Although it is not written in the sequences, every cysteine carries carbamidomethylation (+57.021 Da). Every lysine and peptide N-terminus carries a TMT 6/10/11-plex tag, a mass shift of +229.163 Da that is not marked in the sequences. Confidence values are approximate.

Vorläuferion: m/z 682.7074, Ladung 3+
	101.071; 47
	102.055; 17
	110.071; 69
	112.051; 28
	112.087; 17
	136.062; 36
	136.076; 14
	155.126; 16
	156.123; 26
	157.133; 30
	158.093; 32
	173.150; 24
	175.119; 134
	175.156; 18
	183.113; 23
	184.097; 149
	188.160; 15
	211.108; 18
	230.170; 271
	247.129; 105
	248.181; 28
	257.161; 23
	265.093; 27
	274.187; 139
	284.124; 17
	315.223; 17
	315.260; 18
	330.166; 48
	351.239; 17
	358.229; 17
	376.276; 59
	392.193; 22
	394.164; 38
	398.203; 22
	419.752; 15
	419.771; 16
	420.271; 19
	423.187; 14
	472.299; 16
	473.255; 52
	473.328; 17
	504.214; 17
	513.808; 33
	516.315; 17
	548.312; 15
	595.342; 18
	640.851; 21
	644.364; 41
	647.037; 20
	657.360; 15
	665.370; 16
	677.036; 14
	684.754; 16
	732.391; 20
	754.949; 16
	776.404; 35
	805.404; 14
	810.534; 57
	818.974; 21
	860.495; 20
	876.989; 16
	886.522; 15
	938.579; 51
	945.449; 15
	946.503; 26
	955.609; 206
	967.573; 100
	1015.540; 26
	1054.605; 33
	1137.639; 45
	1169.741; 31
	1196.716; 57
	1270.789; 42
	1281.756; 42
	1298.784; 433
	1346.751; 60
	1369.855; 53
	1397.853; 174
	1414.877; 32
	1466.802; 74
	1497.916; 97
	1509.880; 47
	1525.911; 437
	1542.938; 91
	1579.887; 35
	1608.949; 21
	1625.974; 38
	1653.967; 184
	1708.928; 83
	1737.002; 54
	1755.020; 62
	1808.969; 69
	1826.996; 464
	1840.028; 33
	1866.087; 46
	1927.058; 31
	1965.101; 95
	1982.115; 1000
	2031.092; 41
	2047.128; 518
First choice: NKHESM[Oxidation]ISELEVR
Reliability: highly likely
Modified residues: oxidation on M6
Error: +1.1 ppm
Share of listed intensity explained: 17%
Bond coverage: 8 of 12
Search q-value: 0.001
Neutral mass: 2045.100 Da
Stretches of unproven order: N1-K2, M6-I7, S8-E9, L10-E11
Ion assignments: 102.055 imm. E; 110.071 imm. H; 112.087 imm. R-NH3; 158.093 y1-NH3; 175.119 y1; 230.170 cleaved tag; 257.161 y2-NH3; 274.187 y2; 351.239 b2++; 419.771 b3++; 516.315 y4; 677.036 parent-NH3+++; 732.391 y6; 810.534 a3; 967.573 b4; 1015.540 y9-CH4SO; 1054.605 b5; 1137.639 b6-CH4SO; 1466.802 b9-CH4SO; 1579.887 b10-CH4SO; 1708.928 b11-CH4SO

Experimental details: Sample origin: Homo sapiens. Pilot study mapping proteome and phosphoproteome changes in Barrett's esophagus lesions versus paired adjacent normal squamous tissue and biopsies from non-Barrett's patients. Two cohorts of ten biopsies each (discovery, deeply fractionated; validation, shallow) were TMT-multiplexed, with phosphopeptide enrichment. Sample conditions: material: esophageal biopsy; multiplexed: Barrett's esophagus, paired adjacent normal and non-Barrett's control biopsies. Proteins were digested with trypsin. Data acquired on Q Exactive HF-X. These are deconvoluted peaks, so an ion of higher charge, the precursor included, can appear at its 1+ m/z.